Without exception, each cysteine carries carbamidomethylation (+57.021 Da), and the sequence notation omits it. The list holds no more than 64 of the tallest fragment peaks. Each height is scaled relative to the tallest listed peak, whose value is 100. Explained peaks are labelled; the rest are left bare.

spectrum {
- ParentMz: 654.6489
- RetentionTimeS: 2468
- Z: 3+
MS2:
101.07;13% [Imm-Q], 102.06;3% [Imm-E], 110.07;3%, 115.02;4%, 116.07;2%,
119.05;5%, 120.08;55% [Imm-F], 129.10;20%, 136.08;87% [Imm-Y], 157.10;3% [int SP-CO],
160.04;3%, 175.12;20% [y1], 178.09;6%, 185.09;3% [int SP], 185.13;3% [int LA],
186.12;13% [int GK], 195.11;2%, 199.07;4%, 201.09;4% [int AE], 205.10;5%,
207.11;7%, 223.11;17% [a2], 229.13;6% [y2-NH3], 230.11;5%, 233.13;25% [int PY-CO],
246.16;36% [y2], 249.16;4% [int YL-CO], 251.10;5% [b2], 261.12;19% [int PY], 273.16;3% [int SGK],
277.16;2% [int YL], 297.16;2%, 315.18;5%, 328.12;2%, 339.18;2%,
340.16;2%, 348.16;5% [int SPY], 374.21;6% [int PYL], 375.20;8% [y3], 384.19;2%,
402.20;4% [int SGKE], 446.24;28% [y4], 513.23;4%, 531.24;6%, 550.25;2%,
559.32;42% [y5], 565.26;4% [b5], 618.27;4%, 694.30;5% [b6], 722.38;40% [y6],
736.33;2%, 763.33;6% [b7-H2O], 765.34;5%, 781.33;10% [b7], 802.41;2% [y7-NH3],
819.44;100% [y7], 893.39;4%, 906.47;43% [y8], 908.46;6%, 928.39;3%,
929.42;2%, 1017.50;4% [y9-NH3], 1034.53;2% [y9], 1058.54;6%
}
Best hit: YSGKEESFQSPYLAEAR
Conf.: 99%
PTMs: none
Precursor error: +4.2 ppm
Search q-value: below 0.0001
Protein: VWA domain-containing protein (FUT82_10550, A0A0B7GYV4)
Position in protein: 150-166
Measured neutral mass: 1960.925 Da
Order taken from the database: Y1-S2, G3-E5

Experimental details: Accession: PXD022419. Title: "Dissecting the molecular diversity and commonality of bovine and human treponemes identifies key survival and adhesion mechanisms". Conditions of this sample: material: cell pellet. The digesting enzyme was trypsin. Instrument: Q Exactive.